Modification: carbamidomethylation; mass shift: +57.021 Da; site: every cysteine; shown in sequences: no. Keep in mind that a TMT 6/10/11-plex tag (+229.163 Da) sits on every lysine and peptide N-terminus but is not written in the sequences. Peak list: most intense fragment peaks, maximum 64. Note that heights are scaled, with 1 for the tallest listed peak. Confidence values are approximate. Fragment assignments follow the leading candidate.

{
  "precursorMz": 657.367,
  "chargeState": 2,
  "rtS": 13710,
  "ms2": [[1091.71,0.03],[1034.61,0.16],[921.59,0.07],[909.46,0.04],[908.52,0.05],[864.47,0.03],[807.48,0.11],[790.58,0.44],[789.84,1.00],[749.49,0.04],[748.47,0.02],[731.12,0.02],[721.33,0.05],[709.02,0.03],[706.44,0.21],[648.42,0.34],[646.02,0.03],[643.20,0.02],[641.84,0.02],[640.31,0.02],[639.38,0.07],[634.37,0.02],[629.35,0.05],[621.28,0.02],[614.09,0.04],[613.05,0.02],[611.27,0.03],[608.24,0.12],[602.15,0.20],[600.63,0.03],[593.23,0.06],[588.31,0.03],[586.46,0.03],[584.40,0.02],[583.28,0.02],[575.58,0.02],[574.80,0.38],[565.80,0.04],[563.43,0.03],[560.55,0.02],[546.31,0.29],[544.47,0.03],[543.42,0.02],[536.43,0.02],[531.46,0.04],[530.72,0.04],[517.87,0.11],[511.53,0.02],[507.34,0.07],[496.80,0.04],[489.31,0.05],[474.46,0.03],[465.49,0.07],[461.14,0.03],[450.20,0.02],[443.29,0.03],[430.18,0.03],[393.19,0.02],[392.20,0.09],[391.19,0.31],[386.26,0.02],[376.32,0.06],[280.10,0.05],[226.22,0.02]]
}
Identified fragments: 280.10 [y3]; 450.20 [y5]; 507.34 [y6]; 608.24 [y7]; 721.33 [y8]; 593.23 [b3]; 706.44 [b4]; 807.48 [b5]; 864.47 [b6]; 921.59 [b7]; 1034.61 [b8]; 1091.71 [b9]; 648.42 [precursor-H2O++]
Best hit: SYIITGGLGGF (99%)
Chemical formula: C59[13C]4H97N12[15N]O17; Bond coverage: 7 of 10; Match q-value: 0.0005; Organism: Rattus norvegicus; Order not shown by the fragments: S1-I3, G10-F11

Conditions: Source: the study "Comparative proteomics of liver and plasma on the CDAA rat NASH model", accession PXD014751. Sample: Rattus norvegicus. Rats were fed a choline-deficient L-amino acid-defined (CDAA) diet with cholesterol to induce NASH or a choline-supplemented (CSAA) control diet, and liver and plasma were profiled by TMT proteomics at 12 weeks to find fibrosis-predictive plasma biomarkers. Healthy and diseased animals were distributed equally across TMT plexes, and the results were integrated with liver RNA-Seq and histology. Recorded for this sample: strain: Han Wistar (RjHan:WI); time: 12 weeks on diet; diet: CDAA and CSAA animals mixed in one TMT plex. Protease: trypsin. Tandem mass spectra were obtained on Orbitrap Fusion Lumos by means of CID fragmentation. Fragment m/z values are accurate only to about 0.5.